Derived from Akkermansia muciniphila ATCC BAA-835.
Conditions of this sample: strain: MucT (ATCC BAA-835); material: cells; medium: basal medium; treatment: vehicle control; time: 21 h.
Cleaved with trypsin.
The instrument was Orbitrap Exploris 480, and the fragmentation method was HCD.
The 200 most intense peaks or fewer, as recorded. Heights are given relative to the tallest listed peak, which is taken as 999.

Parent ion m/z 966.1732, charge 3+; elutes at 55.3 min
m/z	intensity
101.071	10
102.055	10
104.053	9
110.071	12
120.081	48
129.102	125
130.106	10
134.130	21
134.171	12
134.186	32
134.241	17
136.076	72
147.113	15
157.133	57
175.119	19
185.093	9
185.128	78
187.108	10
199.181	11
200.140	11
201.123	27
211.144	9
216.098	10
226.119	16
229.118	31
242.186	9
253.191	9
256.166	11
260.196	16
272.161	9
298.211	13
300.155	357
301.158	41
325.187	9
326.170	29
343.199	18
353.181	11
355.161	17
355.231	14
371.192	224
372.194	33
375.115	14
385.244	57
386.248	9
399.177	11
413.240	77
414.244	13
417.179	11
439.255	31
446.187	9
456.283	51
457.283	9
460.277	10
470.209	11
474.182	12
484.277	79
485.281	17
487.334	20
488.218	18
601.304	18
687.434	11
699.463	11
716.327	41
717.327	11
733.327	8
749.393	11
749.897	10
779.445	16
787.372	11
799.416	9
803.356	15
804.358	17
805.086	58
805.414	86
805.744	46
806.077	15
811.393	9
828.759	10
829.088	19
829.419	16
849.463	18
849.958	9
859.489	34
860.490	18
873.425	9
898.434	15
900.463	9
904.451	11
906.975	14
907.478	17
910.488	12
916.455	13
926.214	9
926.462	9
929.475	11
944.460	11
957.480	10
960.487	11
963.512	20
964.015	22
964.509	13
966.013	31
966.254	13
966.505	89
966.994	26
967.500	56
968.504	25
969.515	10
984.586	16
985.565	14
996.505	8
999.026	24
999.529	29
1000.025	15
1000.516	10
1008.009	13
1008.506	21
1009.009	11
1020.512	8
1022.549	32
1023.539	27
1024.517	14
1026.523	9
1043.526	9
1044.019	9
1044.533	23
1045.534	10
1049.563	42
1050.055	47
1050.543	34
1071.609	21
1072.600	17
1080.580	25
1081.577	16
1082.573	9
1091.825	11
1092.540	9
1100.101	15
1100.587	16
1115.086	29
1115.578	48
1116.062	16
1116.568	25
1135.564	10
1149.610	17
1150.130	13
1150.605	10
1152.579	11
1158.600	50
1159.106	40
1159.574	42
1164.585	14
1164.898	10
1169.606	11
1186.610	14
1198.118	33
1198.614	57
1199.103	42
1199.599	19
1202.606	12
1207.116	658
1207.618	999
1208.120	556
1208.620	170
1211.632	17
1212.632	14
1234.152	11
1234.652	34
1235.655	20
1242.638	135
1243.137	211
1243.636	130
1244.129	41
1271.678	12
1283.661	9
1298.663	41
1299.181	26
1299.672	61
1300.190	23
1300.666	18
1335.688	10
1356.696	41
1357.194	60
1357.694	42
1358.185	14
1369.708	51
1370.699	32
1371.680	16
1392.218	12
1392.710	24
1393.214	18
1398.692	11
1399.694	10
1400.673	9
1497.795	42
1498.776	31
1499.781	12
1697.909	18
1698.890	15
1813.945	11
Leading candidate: IADLAPSMTALDSIKASMLGMYEKLAR
Confidence: 0.99
Other possibilities: none in contention
PTMs: none
Calculated mass: 2895.4908 Da
Precursor mass error: +2.4 ppm
Taxon: Akkermansia muciniphila
Measured neutral mass: 2895.498 Da
Explained peaks:
* 102.055 = Imm-E
* 104.053 = Imm-M
* 136.076 = Imm-Y
* 157.133 = a(2)
* 175.119 = y(1)
* 185.093 = internal-PS
* 185.128 = b(2)
* 200.140 = internal-KA
* 201.123 = internal-SI
* 229.118 = internal-DL
* 242.186 = internal-IK
* 272.161 = a(3)
* 300.155 = b(3)
* 301.158 = b(3) M+1
* 371.192 = internal-ADLA
* 372.194 = internal-ADLA M+1
* 385.244 = a(4)
* 386.248 = a(4) M+1
* 413.240 = b(4)
* 414.244 = b(4) M+1
* 417.179 = internal-PSMT
* 456.283 = a(5)
* 457.283 = a(5) M+1
* 484.277 = b(5)
* 485.281 = b(5) M+1
* 487.334 = y(4)
* 488.218 = internal-PSMTA
* 601.304 = internal-PSMTAL
* 749.393 = y(13)++
* 749.897 = y(13)++ M+1
* 779.445 = y(6)
* 799.416 = b(8)
* 849.463 = y(15)++
* 849.958 = y(15)++ M+1
* 900.463 = b(9)
* 906.975 = y(16)++
* 907.478 = y(16)++ M+1
* 910.488 = y(7)
* 960.487 = parent-NH3+++
* 963.512 = y(17)++
* 964.015 = y(17)++ M+1
* 964.509 = y(17)++ M+2
* 999.026 = y(18)++
* 999.529 = y(18)++ M+1
* 1000.025 = y(18)++ M+2
* 1049.563 = y(19)++
* 1050.543 = b(21)-H2O++
* 1080.580 = y(9)
* 1081.577 = y(9) M+1
* 1082.573 = y(9) M+2
* 1115.086 = y(20)++
* 1149.610 = y(21)-H2O++
* 1158.600 = y(21)++
* 1159.106 = y(21)++ M+1
* 1198.118 = y(22)-H2O++
* 1198.614 = y(22)-NH3++
* 1207.116 = y(22)++
* 1207.618 = y(22)++ M+1
* 1208.120 = y(22)++ M+2
* 1208.620 = y(22)++ M+3
* 1211.632 = y(10)
* 1212.632 = y(10) M+1
* 1242.638 = y(23)++
* 1243.137 = y(23)++ M+1
* 1243.636 = y(23)++ M+2
* 1244.129 = y(23)++ M+3
* 1298.663 = y(11)
* 1299.181 = y(24)++
* 1299.672 = y(24)++ M+1
* 1356.696 = y(25)++
* 1357.194 = y(25)++ M+1
* 1357.694 = y(25)++ M+2
* 1358.185 = y(25)++ M+3
* 1369.708 = y(12)
* 1370.699 = y(12) M+1
* 1392.218 = y(26)++
* 1392.710 = y(26)++ M+1
* 1393.214 = y(26)++ M+2
* 1497.795 = y(13)
* 1697.909 = y(15)